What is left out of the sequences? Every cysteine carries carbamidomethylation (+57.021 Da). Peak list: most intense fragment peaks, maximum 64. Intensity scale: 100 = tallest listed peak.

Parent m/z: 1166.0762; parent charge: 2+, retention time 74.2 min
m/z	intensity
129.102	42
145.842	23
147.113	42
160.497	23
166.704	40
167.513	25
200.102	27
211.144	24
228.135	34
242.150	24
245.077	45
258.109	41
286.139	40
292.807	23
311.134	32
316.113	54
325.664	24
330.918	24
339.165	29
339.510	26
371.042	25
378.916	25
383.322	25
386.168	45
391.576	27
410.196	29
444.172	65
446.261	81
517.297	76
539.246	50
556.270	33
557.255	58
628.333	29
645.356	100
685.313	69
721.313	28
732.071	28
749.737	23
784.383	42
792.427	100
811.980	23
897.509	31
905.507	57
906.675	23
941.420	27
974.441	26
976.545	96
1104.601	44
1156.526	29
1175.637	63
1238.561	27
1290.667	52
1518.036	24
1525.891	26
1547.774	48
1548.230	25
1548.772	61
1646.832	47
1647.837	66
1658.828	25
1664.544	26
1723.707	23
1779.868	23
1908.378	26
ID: AGIDEAQVEQDAQALFQAGELK (99%)
Modified residues: none; Chemical formula: C100H159N27O37; Calculated mass: 2330.1390 Da; Share of listed intensity explained: 66%; Bond coverage: 14 of 21; Source protein: Annexin A5 (ANXA5, P08758); Order not shown by the fragments: A1-I3, D4-A6, E9-Q10, G19-L21
Annotation:
mz,ion
147.11,y(1)+ +K
446.26,y(4)+ +GEL
517.30,y(5)+ +A
645.36,y(6)+ +Q
792.43,y(7)+ +F
905.51,y(8)+ +L
976.55,y(9)+ +A
1104.60,y(10)+ +Q
1175.64,y(11)+ +A
1290.67,y(12)+ +D
1547.77,y(14)+ +EQ
1646.83,y(15)+ +V
242.15,b(3)+ +AGI
557.26,b(6)+ +DEA
685.31,b(7)+ +Q
784.38,b(8)+ +V
1156.53,b(11)+ +EQD
129.10,y(1)-H2O+
628.33,y(6)-NH3+
339.17,b(4)-H2O+
539.25,b(6)-H2O+
200.10,int AQ
228.14,int QV
245.08,int DE
258.11,int EQ
286.14,int GID
316.11,int DEA
386.17,int DAQA
444.17,int DEAQ
1548.77,y(14)+ isotope
1647.84,y(15)+ isotope

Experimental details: The analysed material came from Homo sapiens. Sample conditions: clinical group: histologically normal; time: adult; material: liver; extract: basic reversed-phase peptide fractionation; method: basic reversed-phase fractionation, LTQ Orbitrap Velos; fraction: 22. Peptides were fragmented with HCD.